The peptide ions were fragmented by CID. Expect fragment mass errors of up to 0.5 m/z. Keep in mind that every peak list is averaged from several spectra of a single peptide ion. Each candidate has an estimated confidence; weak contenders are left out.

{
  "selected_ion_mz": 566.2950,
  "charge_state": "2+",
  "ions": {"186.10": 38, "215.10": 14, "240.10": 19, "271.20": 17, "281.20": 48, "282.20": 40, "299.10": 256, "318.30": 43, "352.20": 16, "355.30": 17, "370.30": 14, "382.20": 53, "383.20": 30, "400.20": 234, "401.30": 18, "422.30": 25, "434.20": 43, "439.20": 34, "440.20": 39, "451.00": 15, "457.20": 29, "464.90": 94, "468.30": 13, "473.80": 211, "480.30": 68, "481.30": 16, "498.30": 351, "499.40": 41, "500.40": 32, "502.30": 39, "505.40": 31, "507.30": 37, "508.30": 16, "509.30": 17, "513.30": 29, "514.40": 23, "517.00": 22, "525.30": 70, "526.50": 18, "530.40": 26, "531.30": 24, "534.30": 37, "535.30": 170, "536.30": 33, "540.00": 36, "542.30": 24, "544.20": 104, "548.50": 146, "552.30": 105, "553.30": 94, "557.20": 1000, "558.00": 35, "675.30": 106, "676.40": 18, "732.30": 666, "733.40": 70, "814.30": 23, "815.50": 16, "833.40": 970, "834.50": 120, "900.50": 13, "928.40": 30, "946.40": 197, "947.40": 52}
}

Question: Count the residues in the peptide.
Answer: 12 residues in total.

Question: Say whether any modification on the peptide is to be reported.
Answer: Yes, specifically oxidation on M8.

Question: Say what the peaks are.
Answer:
- b3-H2O, 281.20
- b3, 299.10
- b4-H2O, 382.20
- b4, 400.20
- b4 isotope, 401.30
- b5-H2O, 439.20
- b5-NH3, 440.20
- b5, 457.20
- y10-H2O^2, 464.90
- y10^2, 473.80
- a6, 542.30
- y6-H2O, 544.20
- b6-H2O, 552.30
- parent-H2O^2, 557.20
- y7, 675.30
- y7 isotope, 676.40
- y8, 732.30
- y8 isotope, 733.40
- b8, 814.30
- y9, 833.40
- y9 isotope, 834.50
- y10, 946.40
- y10 isotope, 947.40

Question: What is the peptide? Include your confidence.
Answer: NALTGLPM[+15.9949]GGGK (0.99)

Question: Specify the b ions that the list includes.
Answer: b3, b4, b5 and b8.